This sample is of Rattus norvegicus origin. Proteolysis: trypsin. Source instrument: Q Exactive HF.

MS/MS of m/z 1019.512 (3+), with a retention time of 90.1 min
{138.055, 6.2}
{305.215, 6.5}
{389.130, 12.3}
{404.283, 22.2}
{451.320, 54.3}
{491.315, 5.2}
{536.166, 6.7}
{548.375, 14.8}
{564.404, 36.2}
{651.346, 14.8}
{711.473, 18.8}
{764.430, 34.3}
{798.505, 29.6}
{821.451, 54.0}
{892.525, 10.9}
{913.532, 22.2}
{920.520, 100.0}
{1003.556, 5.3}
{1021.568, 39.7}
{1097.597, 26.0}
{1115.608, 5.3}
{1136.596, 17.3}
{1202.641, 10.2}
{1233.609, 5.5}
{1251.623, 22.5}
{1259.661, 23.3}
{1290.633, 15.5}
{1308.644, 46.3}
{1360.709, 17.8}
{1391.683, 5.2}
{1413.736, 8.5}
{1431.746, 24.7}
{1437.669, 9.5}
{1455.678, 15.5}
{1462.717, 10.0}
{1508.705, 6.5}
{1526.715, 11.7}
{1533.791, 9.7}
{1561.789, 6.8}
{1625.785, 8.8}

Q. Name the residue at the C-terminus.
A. Lysine [K].

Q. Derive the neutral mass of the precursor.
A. Taking the proton mass 1.00728 off the m/z and then multiplying by 3 gives 3055.514 Da.

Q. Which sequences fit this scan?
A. (tmtpro)-VSC(cam)LGVTDDGM(ox)AVATGSW(ox)DSFLK(tmtpro)
Match confidence: 0.90

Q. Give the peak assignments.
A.
  305.215 intact tag
  389.130 internal TDDG
  404.283 b1
  451.320 y1
  491.315 b2
  564.404 y2
  651.346 b3
  711.473 y3
  764.430 b4
  798.505 y4
  821.451 b5
  892.525 a6
  913.532 y5
  920.520 b6
  1003.556 b7-H2O
  1021.568 b7
  1097.597 y6-H2O
  1115.608 y6
  1136.596 b8
  1202.641 y7
  1233.609 b9-H2O
  1251.623 b9
  1259.661 y8
  1290.633 b10-H2O
  1308.644 b10
  1360.709 y9
  1391.683 b11-CH4SO
  1413.736 y10-H2O
  1431.746 y10
  1437.669 b11-H2O
  1455.678 b11
  1462.717 b12-CH4SO
  1508.705 b12-H2O
  1526.715 b12
  1561.789 b13-CH4SO
  1625.785 b13

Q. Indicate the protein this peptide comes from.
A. Guanine nucleotide-binding protein G(I)/G(S)/G(T) subunit beta-2 (Gnb2, P54313), residues 315 to 337; it is shared, with other genes numbering 4.

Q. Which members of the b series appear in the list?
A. b1, b2, b3, b4, b5, b6, b7, b8, b9, b10, b11, b12 and b13.